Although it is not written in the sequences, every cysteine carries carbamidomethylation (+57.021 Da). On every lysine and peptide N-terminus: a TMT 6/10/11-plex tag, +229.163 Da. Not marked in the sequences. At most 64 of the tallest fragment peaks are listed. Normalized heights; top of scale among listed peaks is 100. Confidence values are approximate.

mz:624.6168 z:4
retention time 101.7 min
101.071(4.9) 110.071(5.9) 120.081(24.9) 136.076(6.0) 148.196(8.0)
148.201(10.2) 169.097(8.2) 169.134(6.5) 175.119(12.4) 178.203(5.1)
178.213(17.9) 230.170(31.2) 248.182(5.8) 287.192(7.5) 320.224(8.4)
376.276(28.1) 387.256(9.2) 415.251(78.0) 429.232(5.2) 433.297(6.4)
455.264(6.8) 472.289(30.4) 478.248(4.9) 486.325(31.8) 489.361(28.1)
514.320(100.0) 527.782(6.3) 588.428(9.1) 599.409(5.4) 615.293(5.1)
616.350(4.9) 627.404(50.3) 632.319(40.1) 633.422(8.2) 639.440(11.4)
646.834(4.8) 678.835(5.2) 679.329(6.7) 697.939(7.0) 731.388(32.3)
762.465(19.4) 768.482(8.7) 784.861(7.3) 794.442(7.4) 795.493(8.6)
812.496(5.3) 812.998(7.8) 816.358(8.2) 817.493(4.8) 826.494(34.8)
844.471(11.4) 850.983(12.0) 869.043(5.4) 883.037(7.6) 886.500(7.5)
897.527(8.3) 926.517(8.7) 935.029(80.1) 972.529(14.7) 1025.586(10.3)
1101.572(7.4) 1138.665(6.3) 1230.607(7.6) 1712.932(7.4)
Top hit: GQVLPALKEEQLVCPVTR
Certainty: 0.99
Other possibilities: n/a
Modifications: only the fixed ones
Molecular formula: C105[13C]8H193N27[15N]2O31S
Precursor mass error: +1.4 ppm
Bonds covered: 15 of 17
Protein match: Carboxypeptidase N subunit 2 (CPN2, A0ABI7ZCT4)
Species: Felis catus
Observed mass: 2494.438 Da
Order not shown by the fragments: P15-T17
Ion assignments: 101.071 (imm. Q) | 169.097 (int(PA)) | 175.119 (y1) | 230.170 (intact tag) | 287.192 (b1) | 387.256 (a2) | 415.251 (b2) | 455.264 (y4-NH3) | 472.289 (y4) | 486.325 (a3) | 514.320 (b3) | 599.409 (a4) | 615.293 (y5-NH3) | 616.350 (int(KEE)) | 627.404 (b4) | 632.319 (y5) | 633.422 (b8^2) | 639.440 (int(PALK)) | 697.939 (b9^2) | 731.388 (y6) | 762.465 (b10^2) | 768.482 (int(PALKE)) | 794.442 (y11^2) | 795.493 (b6) | 817.493 (b11-H2O^2) | 826.494 (b11^2) | 844.471 (y7) | 850.983 (y12^2) | 883.037 (b12^2) | 886.500 (y13^2) | 897.527 (int(PALKEE)) | 926.517 (y14-NH3^2) | 935.029 (y14^2) | 972.529 (y8) | 1101.572 (y9) | 1230.607 (y10)

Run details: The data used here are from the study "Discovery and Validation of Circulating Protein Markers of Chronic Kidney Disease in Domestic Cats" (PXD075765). organism=Felis catus. Automated serum protein digestion on a liquid handler; nano RP-LC (C18, 50 cm, 180 min) on Orbitrap Fusion Lumos, positive DDA with HCD; cohort 2 used Vanquish Neo and FAIMS Pro (CV -45/-60/-75 V). Protease for the digest: trypsin. Measurements were performed with Orbitrap Fusion Lumos as the instrument.